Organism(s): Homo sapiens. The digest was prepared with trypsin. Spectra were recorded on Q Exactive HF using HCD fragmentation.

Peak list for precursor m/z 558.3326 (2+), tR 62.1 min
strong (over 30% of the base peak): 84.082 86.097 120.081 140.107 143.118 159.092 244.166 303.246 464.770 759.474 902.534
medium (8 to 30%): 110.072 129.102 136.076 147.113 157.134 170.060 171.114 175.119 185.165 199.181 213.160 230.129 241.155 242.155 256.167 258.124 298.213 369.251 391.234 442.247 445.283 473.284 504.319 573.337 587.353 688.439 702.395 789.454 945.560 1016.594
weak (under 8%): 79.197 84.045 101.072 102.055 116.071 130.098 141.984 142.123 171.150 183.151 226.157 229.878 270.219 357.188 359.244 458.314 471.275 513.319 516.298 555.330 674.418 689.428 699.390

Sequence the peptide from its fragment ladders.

Taking the precursor at m/z 558.3326 with its charge of 2+, we get a neutral mass of 1114.651 Da.

y series, read from the C-terminus, beginning at water plus a proton (19.018):
y1 147.113: +128.095 = K
y2 244.166: +97.053 = P
y3 391.234: +147.068 = F
y4 504.319: +113.085 = L/I
y? 688.439: +184.120 = possibly A + L/I
y? 759.474: +71.035 = A
y? 945.560: +186.086 = W
y? 1016.594: +71.034 = A
Last y -> MH+ (whole peptide): 99.06 = V

From the N-terminus, the b series, with one proton (1.007) as its origin:
b2 171.114: +170.107 = possibly A + V, or G + L/I
b3 357.188: +186.074 = W

Partial sequence: VAWA{184.120}LFPK. L = Leu or Ile.

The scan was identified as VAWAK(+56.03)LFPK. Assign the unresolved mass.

- K(+56.03): calculated 184.121, observed 184.120
The peptide's calculated mass is 1114.654 Da.

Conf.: probable, 90%
Fragment matches:
y1 147.113
y2 244.166
y3 391.234
y4 504.319
y5 688.439
y6 759.474
y7 945.560
y7 2+ 473.284
y8 1016.594
b2 171.114
b3 357.188
y1-H2O 129.102
y2-H2O 226.157
y7-NH3 2+ 464.770
a2 143.118
int. AW-CO 230.129
int. AK(+56.03) 256.167
int. AW 258.124
int. K(+56.03)L-CO 270.219
int. K(+56.03)L 298.213
int. AK(+56.03)L 369.251
int. WAK(+56.03) 442.247
int. K(+56.03)LF 445.283
int. WAK(+56.03)L 555.330
imm(K-NH3) 84.082
imm(L/I) 86.097
imm(F) 120.081
imm(W) 159.092